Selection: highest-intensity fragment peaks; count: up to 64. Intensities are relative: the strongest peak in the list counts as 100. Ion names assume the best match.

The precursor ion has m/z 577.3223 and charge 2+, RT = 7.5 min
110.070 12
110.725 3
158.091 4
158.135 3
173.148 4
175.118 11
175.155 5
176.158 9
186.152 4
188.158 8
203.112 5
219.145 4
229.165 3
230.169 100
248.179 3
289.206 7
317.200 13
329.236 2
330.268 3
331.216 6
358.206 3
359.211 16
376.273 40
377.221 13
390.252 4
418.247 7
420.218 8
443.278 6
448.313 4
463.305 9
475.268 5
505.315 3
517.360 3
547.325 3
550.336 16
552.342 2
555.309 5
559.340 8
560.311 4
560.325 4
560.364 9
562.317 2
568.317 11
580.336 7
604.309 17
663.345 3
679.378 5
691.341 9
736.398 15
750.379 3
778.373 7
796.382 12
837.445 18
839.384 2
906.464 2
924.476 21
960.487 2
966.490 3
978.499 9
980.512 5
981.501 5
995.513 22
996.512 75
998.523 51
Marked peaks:
* 376.273 = y(1) +K[+229.1629]
* 463.305 = y(2) +S
* 550.336 = y(3) +S
* 679.378 = y(4) +E
* 736.398 = y(5) +G
* 837.445 = y(6) +T
* 317.200 = b(1) +[+229.1629]-S
* 418.247 = b(2) +T
* 475.268 = b(3) +G
* 604.309 = b(4) +E
* 691.341 = b(5) +S
* 778.373 = b(6) +S
* 289.206 = a(1)
* 390.252 = a(2)
* 663.345 = a(5)
* 750.379 = a(6)
* 568.317 = precursor-H2O²⁺
* 230.169 = whole tag
First choice: [+229.1629]-STGESSK[+229.1629] (confidence 0.99)
Formula: C42[13C]8H86N10[15N]2O18
Theoretical neutral mass: 1152.6392 Da
Precursor error: -7.9 ppm
Explained intensity: 42%
Cleavages seen: 6 of 6
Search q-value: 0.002
Order not fixed by the main ion series: none

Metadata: Digestion: trypsin. Fragment ions were generated by HCD.